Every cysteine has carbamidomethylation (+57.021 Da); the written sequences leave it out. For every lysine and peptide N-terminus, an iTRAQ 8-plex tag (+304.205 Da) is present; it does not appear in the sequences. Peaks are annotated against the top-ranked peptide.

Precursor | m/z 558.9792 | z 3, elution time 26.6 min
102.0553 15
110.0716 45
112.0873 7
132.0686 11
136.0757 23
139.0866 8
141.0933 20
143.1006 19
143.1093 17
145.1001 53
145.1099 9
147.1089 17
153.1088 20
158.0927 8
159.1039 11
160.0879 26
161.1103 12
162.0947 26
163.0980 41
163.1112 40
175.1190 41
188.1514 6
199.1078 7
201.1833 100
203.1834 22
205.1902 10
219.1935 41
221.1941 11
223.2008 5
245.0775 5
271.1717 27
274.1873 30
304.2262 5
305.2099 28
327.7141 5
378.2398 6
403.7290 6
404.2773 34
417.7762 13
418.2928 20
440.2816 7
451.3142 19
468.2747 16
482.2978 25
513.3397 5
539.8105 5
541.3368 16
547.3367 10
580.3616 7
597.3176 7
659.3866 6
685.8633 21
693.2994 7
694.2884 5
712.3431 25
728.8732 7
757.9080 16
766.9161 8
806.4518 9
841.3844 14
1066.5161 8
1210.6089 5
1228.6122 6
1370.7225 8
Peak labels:
102.0553: imm(E)
112.0873: imm(R-NH3)
136.0757: imm(Y)
158.0927: y1-NH3
175.1190: y1
305.2099: tag ion
417.7762: y4 2+
440.2816: a1
468.2747: b1
482.2978: y5 2+
539.8105: y6 2+
597.3176: b2
712.3431: b3
841.3844: b4
Interpretation: YEDEINKR (99%)
Modified residues: only the fixed ones
Intensity explained: 21%
Cleavages seen: 5 of 7

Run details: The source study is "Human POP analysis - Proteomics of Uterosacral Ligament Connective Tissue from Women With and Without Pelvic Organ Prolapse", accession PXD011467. Sample source (organism): Homo sapiens. The sample: material: uterosacral ligament connective tissue. The proteins underwent trypsin digestion. The data come from Q Exactive.